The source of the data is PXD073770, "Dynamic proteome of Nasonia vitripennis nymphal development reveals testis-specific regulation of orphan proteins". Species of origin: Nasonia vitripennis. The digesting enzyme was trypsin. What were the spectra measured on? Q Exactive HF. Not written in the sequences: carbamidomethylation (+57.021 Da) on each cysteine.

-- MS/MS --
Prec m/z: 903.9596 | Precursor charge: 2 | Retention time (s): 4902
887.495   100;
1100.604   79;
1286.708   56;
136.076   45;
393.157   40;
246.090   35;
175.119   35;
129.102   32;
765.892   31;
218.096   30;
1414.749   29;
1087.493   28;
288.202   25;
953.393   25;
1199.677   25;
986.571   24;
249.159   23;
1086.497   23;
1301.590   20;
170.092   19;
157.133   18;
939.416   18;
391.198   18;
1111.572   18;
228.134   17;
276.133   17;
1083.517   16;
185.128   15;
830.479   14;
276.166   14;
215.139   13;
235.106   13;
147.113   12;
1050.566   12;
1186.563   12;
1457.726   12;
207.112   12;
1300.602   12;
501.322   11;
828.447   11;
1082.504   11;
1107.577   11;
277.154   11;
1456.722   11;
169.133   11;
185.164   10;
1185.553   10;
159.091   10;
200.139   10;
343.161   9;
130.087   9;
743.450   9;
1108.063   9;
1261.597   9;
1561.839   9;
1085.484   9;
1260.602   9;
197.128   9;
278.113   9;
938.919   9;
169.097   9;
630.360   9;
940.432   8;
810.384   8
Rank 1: NMFQSVNVGSLENVIR [high, 99%]
Modifications: none
Elemental formula: C77H127N23O25S
Share of listed intensity explained: 45%
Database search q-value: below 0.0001
From protein: Eukaryotic translation initiation factor 3 subunit A (100116055, A0A7M7GFH7)
Taxon: Nasonia vitripennis
Fragment matches:
y1+: 175.12
a2+: 218.10
b2+: 246.09
int(FQ): 276.13
y2+: 288.20
int(ENV): 343.16
b3+: 393.16
y4+: 501.32
y5+: 630.36
y6+: 743.45
y7+: 830.48
y8+: 887.50
y9+: 986.57
y10+: 1100.60
y11+: 1199.68
y12+: 1286.71
y13+: 1414.75
y14+: 1561.84